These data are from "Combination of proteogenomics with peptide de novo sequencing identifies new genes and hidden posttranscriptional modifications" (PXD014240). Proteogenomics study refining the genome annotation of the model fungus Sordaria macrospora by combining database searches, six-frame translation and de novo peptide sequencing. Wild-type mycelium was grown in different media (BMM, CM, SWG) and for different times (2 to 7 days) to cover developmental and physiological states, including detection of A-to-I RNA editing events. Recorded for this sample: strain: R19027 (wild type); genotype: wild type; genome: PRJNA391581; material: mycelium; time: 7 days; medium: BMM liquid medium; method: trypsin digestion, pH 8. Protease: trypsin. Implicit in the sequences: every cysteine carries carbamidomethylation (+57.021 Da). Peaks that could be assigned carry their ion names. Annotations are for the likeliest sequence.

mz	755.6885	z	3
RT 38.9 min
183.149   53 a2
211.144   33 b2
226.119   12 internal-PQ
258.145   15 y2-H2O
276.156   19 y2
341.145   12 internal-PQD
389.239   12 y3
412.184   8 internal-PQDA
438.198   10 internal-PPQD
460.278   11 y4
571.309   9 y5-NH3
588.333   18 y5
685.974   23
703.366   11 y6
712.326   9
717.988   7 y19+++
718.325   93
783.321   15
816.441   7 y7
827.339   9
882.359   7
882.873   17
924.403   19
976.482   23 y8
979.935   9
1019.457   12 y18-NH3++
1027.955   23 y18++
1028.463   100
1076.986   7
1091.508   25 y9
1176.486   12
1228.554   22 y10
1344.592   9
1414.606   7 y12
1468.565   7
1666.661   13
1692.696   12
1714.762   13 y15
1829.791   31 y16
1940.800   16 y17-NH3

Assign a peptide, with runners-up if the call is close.
IPPQDATQADHDCLDQALEK
Probability: 0.99